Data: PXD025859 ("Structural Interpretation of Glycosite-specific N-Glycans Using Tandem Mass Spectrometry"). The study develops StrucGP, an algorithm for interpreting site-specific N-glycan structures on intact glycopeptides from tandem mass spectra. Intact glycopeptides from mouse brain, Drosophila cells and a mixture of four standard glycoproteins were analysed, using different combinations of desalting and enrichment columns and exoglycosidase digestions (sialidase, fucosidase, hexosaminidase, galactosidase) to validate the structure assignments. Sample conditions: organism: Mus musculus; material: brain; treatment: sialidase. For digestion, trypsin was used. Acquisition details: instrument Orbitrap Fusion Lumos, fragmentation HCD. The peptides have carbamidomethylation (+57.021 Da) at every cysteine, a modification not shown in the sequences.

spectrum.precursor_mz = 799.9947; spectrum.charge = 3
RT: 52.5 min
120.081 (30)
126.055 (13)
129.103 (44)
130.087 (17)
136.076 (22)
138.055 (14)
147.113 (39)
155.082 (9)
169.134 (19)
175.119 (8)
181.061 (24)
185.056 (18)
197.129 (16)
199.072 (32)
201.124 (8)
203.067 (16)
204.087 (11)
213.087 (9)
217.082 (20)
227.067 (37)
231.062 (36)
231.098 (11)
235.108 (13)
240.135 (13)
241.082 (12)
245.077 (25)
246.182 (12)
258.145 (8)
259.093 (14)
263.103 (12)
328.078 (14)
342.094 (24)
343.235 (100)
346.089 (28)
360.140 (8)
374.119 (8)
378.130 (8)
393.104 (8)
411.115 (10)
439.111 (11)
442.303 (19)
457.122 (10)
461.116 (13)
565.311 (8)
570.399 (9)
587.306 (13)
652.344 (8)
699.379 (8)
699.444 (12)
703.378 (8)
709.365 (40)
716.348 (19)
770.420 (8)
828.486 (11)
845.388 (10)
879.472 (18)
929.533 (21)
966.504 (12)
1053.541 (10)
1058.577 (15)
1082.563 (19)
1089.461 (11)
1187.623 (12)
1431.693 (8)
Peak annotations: 120.08 = immonium F; 129.10 = y1-H2O; 130.09 = y1-NH3; 147.11 = y1; 217.08 = a2; 227.07 = b2-H2O; 245.08 = b2; 246.18 = y2; 342.09 = b3-H2O; 343.24 = y3; 346.09 = int. DDD; 360.14 = int. EET; 374.12 = int. DEE; 378.13 = int. DDF; 442.30 = y4; 457.12 = b4-H2O; 461.12 = int. DDDD; 570.40 = y5; 699.44 = y6; 716.35 = y12^2; 828.49 = y7; 929.53 = y8; 1058.58 = y9; 1187.62 = y10; 1431.69 = y12
Top candidate: EDDDDDDFDEEETEEKVPVK (0.99)
Modified residues: none
Elemental formula: C98H144N22O48
Calculated mass: 2396.9503 Da
Share of listed intensity explained: 50%
From protein: Nucleophosmin (Npm1, Q61937)
Species: Mus musculus
Observed mass: 2396.962 Da
Residues whose order the peaks leave open: E1-D2, D3-F8, D9-E10